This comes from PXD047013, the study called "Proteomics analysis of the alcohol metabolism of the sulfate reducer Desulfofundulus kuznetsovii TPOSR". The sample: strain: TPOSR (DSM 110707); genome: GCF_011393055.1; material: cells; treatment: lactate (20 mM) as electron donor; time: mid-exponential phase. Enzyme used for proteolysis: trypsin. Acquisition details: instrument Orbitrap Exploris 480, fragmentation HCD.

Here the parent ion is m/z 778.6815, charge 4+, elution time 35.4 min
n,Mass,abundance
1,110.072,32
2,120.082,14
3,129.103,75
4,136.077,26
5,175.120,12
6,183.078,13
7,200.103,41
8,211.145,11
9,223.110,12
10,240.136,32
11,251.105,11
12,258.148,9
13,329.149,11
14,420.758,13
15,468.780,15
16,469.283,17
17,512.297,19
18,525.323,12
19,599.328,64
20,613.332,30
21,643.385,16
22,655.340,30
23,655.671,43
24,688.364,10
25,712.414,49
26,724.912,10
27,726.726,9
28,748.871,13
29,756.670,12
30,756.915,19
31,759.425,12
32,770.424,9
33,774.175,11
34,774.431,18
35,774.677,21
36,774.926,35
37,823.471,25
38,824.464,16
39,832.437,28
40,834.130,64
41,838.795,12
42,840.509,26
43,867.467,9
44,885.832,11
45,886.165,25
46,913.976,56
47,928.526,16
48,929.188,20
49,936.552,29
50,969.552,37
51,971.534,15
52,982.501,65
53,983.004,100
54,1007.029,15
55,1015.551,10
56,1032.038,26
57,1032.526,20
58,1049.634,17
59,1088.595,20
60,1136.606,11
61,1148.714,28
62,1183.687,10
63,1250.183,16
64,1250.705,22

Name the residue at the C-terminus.
R, arginine.

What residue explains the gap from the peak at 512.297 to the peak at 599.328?
The observed gap, 87.031, agrees with the residue mass of serine (S), 87.032.

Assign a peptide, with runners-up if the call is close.
AQEKGVPLILVHYDTYTTIEKISHLSR
ID confidence: confident, 99%
Other possibilities: none found

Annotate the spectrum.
[(175.120, "y1"), (512.297, "y4"), (599.328, "y5"), (712.414, "y6"), (840.509, "y7"), (420.758, "y7++"), (969.552, "y8"), (1183.687, "y10"), (774.926, "y13++"), (832.437, "y14++"), (913.976, "y15++"), (982.501, "y16++"), (655.340, "y16+++"), (1032.038, "y17++"), (688.364, "y17+++"), (1088.595, "y18++"), (1250.183, "y21++"), (885.832, "y23+++"), (928.526, "y24+++"), (971.534, "y25+++"), (200.103, "b2"), (329.149, "b3"), (613.332, "b6"), (823.471, "b8"), (936.552, "b9"), (468.780, "b9++"), (1049.634, "b10"), (525.323, "b10++"), (1148.714, "b11"), (643.385, "b12++"), (724.912, "b13++"), (1015.551, "b18++"), (1136.606, "b20++"), (867.467, "b23+++"), (183.078, "b2-NH3"), (1007.029, "b18-NH3++"), (774.175, "p-H2O++++"), (774.431, "p-NH3++++"), (211.145, "internal PL"), (240.136, "internal EK-H2O"), (258.148, "internal EK"), (110.072, "imm. H"), (136.077, "imm. Y"), (469.283, "b9++ iso1"), (655.671, "y16+++ iso1"), (774.677, "p-NH3++++ iso1"), (886.165, "y23+++ iso1"), (983.004, "y16++ iso1")]

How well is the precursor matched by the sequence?
The calculated m/z equals 778.6764; accordingly, the error equals +6.6 ppm.

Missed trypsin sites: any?
missed=2; after K4 and K21.

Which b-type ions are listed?
b2, b3, b6, b8, b9, b10, b11, b12, b13, b18, b20 and b23.

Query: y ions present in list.
y1, y4, y5, y6, y7, y8, y10, y13, y14, y15, y16, y17, y18, y21, y23, y24 and y25.